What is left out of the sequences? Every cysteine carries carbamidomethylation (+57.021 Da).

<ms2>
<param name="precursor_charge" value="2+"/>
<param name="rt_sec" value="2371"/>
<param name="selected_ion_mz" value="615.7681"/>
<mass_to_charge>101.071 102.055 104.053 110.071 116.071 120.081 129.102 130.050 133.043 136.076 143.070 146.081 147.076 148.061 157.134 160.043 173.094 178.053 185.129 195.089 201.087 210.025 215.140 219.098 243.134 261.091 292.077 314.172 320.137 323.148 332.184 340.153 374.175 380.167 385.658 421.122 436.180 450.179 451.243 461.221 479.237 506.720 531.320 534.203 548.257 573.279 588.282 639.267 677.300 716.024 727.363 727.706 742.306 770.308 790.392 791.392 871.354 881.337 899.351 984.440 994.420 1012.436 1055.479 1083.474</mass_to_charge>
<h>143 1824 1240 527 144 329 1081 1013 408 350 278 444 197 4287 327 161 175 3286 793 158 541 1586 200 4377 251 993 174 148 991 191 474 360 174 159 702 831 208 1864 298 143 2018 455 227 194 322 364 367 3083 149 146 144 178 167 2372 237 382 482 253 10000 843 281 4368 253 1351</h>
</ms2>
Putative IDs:
1) HGQGVCMELAE	99%
Precursor error: +3.9 ppm
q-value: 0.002
Protein match: Insulin-like growth factor-binding protein 4 (IGFBP4, P22692)
Residues: 95-105
Neutral mass: 1229.522 Da
Residues whose order the peaks leave open: H1-G2
Peak assignments: 101.071 imm(Q), 102.055 imm(E), 104.053 imm(M), 110.071 imm(H), 130.050 y1-H2O, 133.043 imm(C(cam)), 148.061 y1, 157.134 internal LA-CO, 185.129 internal LA, 195.089 b2, 201.087 y2-H2O, 215.140 internal EL-CO, 219.098 y2, 243.134 internal EL, 261.091 internal ME, 292.077 internal CM, 314.172 y3-H2O, 320.137 b6(2+), 323.148 b3, 332.184 y3, 374.175 internal MEL, 380.167 b4, 385.658 b7(2+), 421.122 internal CME, 450.179 b8(2+), 451.243 a5, 461.221 y4, 479.237 b5, 506.720 b9(2+), 534.203 internal CMEL, 639.267 b6, 770.308 b7, 871.354 a8, 881.337 b8-H2O, 899.351 b8, 984.440 a9, 994.420 b9-H2O, 1012.436 b9, 1055.479 a10, 1083.474 b10

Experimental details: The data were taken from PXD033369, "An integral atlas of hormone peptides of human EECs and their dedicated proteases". Organism of origin: Homo sapiens. Experimental condition: genotype: wild type. Digestion protocol: none (no protease). The mass spectrometer used for acquisition was Orbitrap Exploris 480.